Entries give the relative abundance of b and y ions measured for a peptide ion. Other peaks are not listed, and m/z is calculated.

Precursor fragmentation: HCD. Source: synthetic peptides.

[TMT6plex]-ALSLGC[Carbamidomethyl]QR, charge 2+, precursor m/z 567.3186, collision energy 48
175.119,"100" <y1>
301.207,"55" <b1>
303.178,"18" <y2>
414.291,"31" <b2>
501.323,"63" <b3>
520.230,"10" <y4>
614.407,"15" <b4>
671.429,"15" <b5>
720.346,"9" <y6>

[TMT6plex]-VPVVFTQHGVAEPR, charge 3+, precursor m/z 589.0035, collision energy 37
175.119,"16" <y1>
272.172,"100" <y2>
329.239,"56" <b1>
383.204,"18" <y7++>
401.214,"2" <y3>
426.291,"4" <b2>
472.251,"12" <y4>
497.757,"2" <y9++>
525.360,"45" <b3>
569.335,"5" <b8++>
571.320,"10" <y5>
597.845,"13" <b9++>
620.825,"1" <y11++>
624.428,"56" <b4>
628.341,"60" <y6>
647.379,"5" <b10++>
682.898,"3" <b11++>
718.886,"2" <y13++>
747.419,"3" <b12++>
765.400,"29" <y7>
771.497,"16" <b5>
872.544,"9" <b6>
893.459,"7" <y8>
994.506,"7" <y9>
1000.603,"9" <b7>
1141.575,"4" <y10>
1240.643,"1" <y11>

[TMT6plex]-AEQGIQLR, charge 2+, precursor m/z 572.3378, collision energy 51
175.119,"74" <y1>
288.203,"11" <y2>
301.207,"36" <b1>
416.262,"6" <y3>
430.250,"58" <b2>
529.346,"2" <y4>
558.308,"53" <b3>
586.367,"6" <y5>
615.330,"100" <b4>
714.426,"7" <y6>
728.414,"10" <b5>
843.468,"2" <y7>
856.473,"2" <b6>

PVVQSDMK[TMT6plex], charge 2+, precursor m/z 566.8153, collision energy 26
197.128,"76" <b2>
296.197,"49" <b3>
355.191,"3" <y4++>
376.276,"38" <y1>
419.221,"10" <y5++>
424.255,"30" <b4>
468.755,"38" <y6++>
507.316,"37" <y2>
511.287,"11" <b5>
518.289,"7" <y7++>
622.343,"38" <y3>
626.314,"12" <b6>
709.375,"100" <y4>
837.434,"69" <y5>
936.502,"63" <y6>

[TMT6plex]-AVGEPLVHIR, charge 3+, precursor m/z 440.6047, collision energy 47
175.119,"59" <y1>
213.135,"14" <y3++>
288.203,"26" <y2>
301.207,"100" <b1>
400.276,"60" <b2>
425.262,"32" <y3>
457.297,"86" <b3>
524.330,"29" <y4>
586.340,"71" <b4>
637.414,"12" <y5>
683.393,"5" <b5>
734.467,"5" <y6>
796.477,"1" <b6>

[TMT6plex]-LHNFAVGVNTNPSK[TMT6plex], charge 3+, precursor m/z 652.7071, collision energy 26
280.684,"21" <y3++>
297.682,"5" <b3++>
337.705,"4" <y4++>
371.216,"21" <b4++>
376.276,"7" <y1>
406.734,"36" <b5++>
456.269,"17" <b6++>
463.308,"9" <y2>
480.313,"3" <b2>
484.779,"64" <b7++>
534.314,"17" <b8++>
560.361,"100" <y3>
591.335,"23" <b9++>
594.356,"3" <b3>
641.859,"16" <b10++>
674.403,"23" <y4>
698.880,"13" <b11++>
741.424,"5" <b4>
775.451,"12" <y5>
812.462,"15" <b5>
889.494,"15" <y6>
911.530,"18" <b6>
968.552,"10" <b7>
988.562,"1" <y7>
1045.584,"5" <y8>
1067.620,"14" <b8>
1144.652,"1" <y9>
1181.663,"5" <b9>
1282.711,"2" <b10>
1396.753,"3" <b11>

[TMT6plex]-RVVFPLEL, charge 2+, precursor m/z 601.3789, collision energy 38
132.102,"8" <y1>
261.145,"3" <y2>
366.242,"27" <b4++>
386.271,"6" <b1>
414.768,"100" <b5++>
471.310,"47" <b6++>
485.340,"3" <b2>
535.832,"61" <b7++>
584.408,"8" <b3>
618.350,"2" <y5>
731.477,"18" <b4>
828.529,"2" <b5>
941.613,"8" <b6>
1070.656,"4" <b7>

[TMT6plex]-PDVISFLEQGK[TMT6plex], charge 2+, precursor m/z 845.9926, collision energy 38
327.223,"1" <b1>
376.276,"16" <y1>
433.297,"28" <y2>
442.250,"100" <b2>
541.318,"39" <b3>
561.356,"23" <y3>
654.402,"24" <b4>
690.398,"16" <y4>
741.434,"15" <b5>
803.482,"12" <y5>
888.503,"9" <b6>
950.551,"8" <y6>
1001.587,"7" <b7>
1037.583,"15" <y7>
1130.630,"6" <b8>
1150.667,"6" <y8>
1249.735,"6" <y9>
1258.688,"2" <b9>
1315.710,"1" <b10>
1364.762,"1" <y10>

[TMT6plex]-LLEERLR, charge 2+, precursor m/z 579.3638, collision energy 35
175.119,"100" <y1>
288.203,"24" <y2>
343.254,"37" <b1>
408.240,"2" <y6++>
435.766,"22" <b5++>
444.304,"15" <y3>
456.338,"20" <b2>
492.308,"9" <b6++>
573.347,"23" <y4>
585.381,"51" <b3>
702.389,"7" <y5>
714.424,"30" <b4>
815.473,"22" <y6>
870.525,"24" <b5>

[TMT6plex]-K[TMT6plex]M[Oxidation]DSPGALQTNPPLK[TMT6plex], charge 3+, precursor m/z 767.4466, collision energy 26
293.710,"4" <y3++>
342.236,"52" <y4++>
376.276,"6" <y1>
399.258,"3" <y5++>
425.249,"28" <b3++>
468.765,"4" <b4++>
489.360,"2" <y2>
513.811,"3" <y7++>
545.802,"2" <b6++>
570.353,"1" <y8++>
581.321,"13" <b7++>
586.413,"25" <y3>
605.871,"5" <y9++>
637.863,"20" <b8++>
682.909,"3" <y11++>
683.465,"93" <y4>
701.892,"41" <b9++>
752.416,"34" <b10++>
797.508,"21" <y5>
809.437,"100" <b11++>
849.490,"5" <b3>
857.964,"7" <b12++>
898.556,"18" <y6>
936.522,"4" <b4>
963.032,"2" <b14++>
1026.615,"7" <y7>
1139.699,"2" <y8>
1161.634,"3" <b7>
1210.736,"2" <y9>
1274.718,"5" <b8>
1364.810,"1" <y11>
1402.776,"3" <b9>
1451.842,"6" <y12>
1503.824,"2" <b10>
1617.867,"6" <b11>